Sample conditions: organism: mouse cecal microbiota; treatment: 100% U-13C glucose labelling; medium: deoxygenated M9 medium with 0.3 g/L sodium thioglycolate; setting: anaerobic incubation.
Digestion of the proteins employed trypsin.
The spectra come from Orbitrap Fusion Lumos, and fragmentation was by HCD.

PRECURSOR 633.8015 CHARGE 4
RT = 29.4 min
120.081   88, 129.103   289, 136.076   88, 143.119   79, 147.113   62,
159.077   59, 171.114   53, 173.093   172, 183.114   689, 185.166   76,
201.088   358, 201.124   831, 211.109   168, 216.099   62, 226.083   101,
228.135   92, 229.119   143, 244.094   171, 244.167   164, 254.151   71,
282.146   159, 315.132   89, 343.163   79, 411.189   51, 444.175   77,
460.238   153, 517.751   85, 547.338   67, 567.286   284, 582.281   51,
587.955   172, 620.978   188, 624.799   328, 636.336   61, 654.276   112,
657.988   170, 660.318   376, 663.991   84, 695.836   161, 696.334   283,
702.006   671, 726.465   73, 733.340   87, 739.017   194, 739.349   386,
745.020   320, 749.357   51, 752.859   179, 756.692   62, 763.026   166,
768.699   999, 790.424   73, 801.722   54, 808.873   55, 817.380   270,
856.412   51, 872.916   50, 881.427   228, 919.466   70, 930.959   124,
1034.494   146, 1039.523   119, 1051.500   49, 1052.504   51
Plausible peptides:
#1 EVAENEVKENAADVDENERFPK - confident, 99%
Theoretical neutral mass: 2531.1776 Da
Precursor mass error: -0.3 ppm
Observed mass: 2531.177 Da
Order not shown by the fragments: N17-E18, R19-F20
Ion assignments: 120.081 F immonium | 129.103 y1-H2O | 143.119 internal VA-CO | 147.113 y1 | 171.114 internal VA | 173.093 internal AE-CO | 201.088 internal AE | 201.124 a2 | 211.109 b2-H2O | 216.099 internal EN-CO | 226.083 internal EN-H2O | 229.119 b2 | 244.094 internal EN | 244.167 y2 | 282.146 b3-H2O | 315.132 internal AEN | 343.163 internal NEV | 411.189 b4-H2O | 444.175 internal AENE | 460.238 y7^2 | 517.751 y8^2 | 547.338 y4 | 567.286 y9^2 | 587.955 y15^3 | 620.978 y16^3 | 624.799 y10^2 | 654.276 b6-H2O | 660.318 y11^2 | 663.991 y17^3 | 695.836 y12^2 | 702.006 y18^3 | 745.020 y19^3 | 752.859 y13^2 | 768.699 y20^3 | 790.424 y6 | 801.722 y21^3 | 808.873 y14-NH3^2 | 817.380 y14^2 | 872.916 y15-NH3^2 | 881.427 y15^2 | 919.466 y7 | 930.959 y16^2 | 1034.494 y8 | 1052.504 y18^2